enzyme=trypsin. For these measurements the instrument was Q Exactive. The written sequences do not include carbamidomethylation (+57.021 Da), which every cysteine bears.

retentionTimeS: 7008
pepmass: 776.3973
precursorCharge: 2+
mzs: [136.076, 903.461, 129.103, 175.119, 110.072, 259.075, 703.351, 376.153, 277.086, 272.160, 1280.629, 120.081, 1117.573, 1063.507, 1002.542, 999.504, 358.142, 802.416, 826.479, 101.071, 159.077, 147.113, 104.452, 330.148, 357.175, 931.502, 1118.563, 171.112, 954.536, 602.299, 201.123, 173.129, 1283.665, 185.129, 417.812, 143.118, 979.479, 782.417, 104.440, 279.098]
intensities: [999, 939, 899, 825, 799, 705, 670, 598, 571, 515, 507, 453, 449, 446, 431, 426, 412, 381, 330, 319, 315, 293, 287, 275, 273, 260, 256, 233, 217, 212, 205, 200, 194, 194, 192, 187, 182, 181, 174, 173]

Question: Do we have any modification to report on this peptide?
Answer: None.

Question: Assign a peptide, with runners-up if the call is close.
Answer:
  TGIYDVTVTNQQGR | 90%

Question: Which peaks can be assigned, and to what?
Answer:
136.08: Imm-Y
903.46: y8
175.12: y1
703.35: y6
272.16: b3
1280.63: y11
1117.57: y10
1002.54: y9
802.42: y7
101.07: Imm-Q
159.08: b2
602.30: y5

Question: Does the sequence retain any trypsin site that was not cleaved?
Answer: No, none.

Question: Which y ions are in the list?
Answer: y1, y5, y6, y7, y8, y9, y10 and y11.